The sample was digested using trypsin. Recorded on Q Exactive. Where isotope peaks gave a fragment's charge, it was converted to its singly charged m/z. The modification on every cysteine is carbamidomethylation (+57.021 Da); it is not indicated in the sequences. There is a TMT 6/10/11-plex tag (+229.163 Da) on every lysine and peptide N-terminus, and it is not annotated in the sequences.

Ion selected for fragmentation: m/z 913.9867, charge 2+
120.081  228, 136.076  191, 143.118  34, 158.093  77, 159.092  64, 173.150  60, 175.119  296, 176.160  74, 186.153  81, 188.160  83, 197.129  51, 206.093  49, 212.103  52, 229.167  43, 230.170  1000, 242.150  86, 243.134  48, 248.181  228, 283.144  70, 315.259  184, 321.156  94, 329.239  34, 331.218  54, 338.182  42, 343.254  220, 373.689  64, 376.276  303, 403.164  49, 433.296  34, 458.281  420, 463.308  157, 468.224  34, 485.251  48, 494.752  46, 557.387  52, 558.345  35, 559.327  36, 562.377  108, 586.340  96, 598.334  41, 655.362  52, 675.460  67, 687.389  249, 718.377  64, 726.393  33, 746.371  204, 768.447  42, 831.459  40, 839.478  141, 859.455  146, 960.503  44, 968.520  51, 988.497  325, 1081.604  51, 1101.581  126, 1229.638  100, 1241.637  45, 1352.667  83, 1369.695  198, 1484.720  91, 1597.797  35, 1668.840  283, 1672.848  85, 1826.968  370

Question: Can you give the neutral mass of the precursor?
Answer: 1825.959 Da, calculated as (m/z − 1.00728) × 2.

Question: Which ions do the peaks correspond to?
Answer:
tag ion: 230.170
b_2: 458.281
p: 1826.968
b_6: 988.497
y_1: 175.119
immonium F: 120.081
b_1: 343.254
b_4: 746.371
y_10: 1369.695
immonium Y: 136.076
a_1: 315.259
b_5: 859.455
y_6: 839.478
b_7: 1101.581
b_8: 1229.638
b_3: 586.340
y_2-NH3: 321.156
y_11: 1484.720
internal LQ: 242.150
y_10-NH3: 1352.667
y_1-NH3: 158.093
a_4: 718.377
y_8: 1081.604
y_7: 968.520
internal CLE: 403.164
internal LE: 243.134
y_3: 485.251
y_9: 1241.637
a_6: 960.503
y_2: 338.182
y_4: 598.334
a_5: 831.459
a_3: 558.345
y_3-NH3: 468.224
y_5: 726.393

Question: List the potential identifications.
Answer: LDQCLELQLFYR 99%